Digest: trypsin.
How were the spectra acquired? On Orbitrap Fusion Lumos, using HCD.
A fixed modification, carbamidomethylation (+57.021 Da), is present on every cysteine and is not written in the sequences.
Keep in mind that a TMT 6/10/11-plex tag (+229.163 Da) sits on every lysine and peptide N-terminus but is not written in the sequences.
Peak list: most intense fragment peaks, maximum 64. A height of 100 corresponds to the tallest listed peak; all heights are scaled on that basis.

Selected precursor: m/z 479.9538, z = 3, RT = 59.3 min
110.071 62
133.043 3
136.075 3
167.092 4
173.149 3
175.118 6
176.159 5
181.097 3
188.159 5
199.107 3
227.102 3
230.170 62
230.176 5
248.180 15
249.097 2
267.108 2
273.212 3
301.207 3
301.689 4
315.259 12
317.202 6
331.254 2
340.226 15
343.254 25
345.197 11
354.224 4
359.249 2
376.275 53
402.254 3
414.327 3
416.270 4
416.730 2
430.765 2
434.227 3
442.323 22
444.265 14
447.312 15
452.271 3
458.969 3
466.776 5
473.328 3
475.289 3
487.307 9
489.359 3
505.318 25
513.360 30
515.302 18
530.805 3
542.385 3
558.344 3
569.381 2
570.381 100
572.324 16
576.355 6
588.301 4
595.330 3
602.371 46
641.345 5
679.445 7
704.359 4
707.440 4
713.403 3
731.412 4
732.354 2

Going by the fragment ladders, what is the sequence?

With a charge of 3+, the precursor at m/z 479.9538 amounts to 1436.840 Da as a neutral molecule.

The y series is read from the C-terminus and starts from water plus a proton (19.018):
y1 376.275: +357.257 = K(+229.16)
y2 505.318: +129.043 = E
y3 602.371: +97.053 = P
y4 731.412: +129.041 = E
From the end of the y ladder to the whole peptide (MH+): 706.43 = unidentified residues

The b-ion series, read from the N-terminus, with a start of 1.007 (one proton):
b1 343.254: +342.247 = L/I with the terminal +229.16
b2 442.323: +99.069 = V
b3 513.360: +71.037 = A
b4 570.381: +57.021 = G
b5 707.440: +137.059 = H

The matching sequence is IVAGHEPEK, which has a calculated mass of 1436.839 Da. The steps do not tell L from I, so the letters chosen there are not shown by the ladders.

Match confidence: confident
Fragment assignments:
ion	m/z
immonium H	110.071
int EP-CO	199.107
int EP	227.102
cleaved tag	230.170
int HE-H2O	249.097
int HE	267.108
y3++	301.689
a1	315.259
b1	343.254
b5++	354.224
y1-NH3	359.249
y1	376.275
a2	414.327
b2	442.323
y2-H2O	487.307
y2	505.318
b3	513.360
a4	542.385
b4	570.381
y3	602.371
a5	679.445
b5	707.440
y4-H2O	713.403
y4	731.412